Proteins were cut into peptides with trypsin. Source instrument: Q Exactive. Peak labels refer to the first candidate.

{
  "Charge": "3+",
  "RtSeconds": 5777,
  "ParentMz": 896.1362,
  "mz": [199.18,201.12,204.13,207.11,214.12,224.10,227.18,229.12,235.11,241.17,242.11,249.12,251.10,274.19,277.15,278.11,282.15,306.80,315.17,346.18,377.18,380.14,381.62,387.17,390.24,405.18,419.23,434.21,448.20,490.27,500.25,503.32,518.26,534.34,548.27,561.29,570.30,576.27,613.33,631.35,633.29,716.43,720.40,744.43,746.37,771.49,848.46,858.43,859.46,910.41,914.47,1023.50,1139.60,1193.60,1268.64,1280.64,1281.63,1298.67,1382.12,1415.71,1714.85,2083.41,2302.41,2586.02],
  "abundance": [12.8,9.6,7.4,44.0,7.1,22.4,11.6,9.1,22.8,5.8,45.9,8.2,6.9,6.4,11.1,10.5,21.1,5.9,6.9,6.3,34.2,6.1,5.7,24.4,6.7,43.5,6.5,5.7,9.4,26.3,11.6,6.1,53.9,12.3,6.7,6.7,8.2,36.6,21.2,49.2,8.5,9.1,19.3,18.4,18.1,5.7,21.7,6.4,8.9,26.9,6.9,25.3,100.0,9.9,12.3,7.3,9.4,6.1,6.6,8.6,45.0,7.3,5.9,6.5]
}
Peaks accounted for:
274.19: y_2 +VR
534.34: y_4 +FI
720.40: y_6 +GE
848.46: y_7 +Q
1139.60: y_10 +PGH
570.30: y_10++
1268.64: y_11 +E
1415.71: y_12 +F
1714.85: y_15 +PTT
914.47: y_16++ +I
858.43: y_23+++
229.12: b_2 +LD
633.29: b_6
746.37: b_7 +L
859.46: b_8 +I
201.12: a_2
224.10: internal PGS-H2O
242.11: internal PGS
390.24: internal YLI
405.18: internal PGSY
503.32: internal YLII
518.26: internal PGSYL
576.27: internal PTTFE
631.35: internal PGSYLI
Likeliest peptide: LDPGSYLIIPTTFEPGHQGEFIVR, probability 99%
Theoretical neutral mass: 2685.3803 Da
Intensity explained: 53%
Neutral mass: 2685.387 Da
Termini: one end was not made by the enzyme